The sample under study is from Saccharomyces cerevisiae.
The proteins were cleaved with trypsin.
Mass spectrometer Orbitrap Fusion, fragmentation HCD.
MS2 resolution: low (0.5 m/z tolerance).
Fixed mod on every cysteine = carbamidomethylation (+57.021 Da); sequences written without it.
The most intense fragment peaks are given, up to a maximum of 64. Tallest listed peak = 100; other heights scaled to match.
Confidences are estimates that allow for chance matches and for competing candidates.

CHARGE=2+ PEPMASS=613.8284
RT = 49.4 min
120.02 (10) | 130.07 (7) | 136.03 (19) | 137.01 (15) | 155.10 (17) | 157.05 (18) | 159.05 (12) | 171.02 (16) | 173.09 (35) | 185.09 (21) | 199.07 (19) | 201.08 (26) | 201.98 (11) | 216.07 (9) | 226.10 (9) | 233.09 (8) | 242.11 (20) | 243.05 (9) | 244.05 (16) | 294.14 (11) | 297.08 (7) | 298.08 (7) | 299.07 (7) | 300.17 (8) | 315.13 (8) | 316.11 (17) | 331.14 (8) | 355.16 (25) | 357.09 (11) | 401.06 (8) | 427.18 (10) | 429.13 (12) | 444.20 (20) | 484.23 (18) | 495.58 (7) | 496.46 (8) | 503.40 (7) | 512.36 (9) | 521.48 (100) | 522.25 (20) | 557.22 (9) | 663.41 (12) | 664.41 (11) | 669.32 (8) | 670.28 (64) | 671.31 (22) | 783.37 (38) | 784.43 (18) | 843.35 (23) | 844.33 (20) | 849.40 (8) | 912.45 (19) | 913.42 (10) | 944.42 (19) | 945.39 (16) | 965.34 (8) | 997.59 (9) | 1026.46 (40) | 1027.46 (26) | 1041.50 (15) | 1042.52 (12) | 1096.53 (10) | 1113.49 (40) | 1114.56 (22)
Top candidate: LSNEIWELSK[Label:13C(6)15N(2)]
Posterior probability: 99%
Mods: a heavy SILAC label on K10 | Precursor error: -0.9 ppm | Bond coverage: 9 of 9 | Protein match: Pumilio homology domain family member 6 (PUF6, Q04373) | Location: 149-158 | Neutral mass: 1225.642 Da | Order not fixed by the main ion series: none
Ion assignments:
155.10,y1
159.05,imm W
173.09,a2
201.08,b2
242.11,y2
297.08,b3-H2O
298.08,b3-NH3
315.13,b3
355.16,y3
427.18,b4-NH3
444.20,b4
484.23,y4
557.22,b5
670.28,y5
671.31,y5 iso1
783.37,y6
784.43,y6 iso1
912.45,y7
913.42,y7 iso1
1026.46,y8
1027.46,y8 iso1
1113.49,y9
1114.56,y9 iso1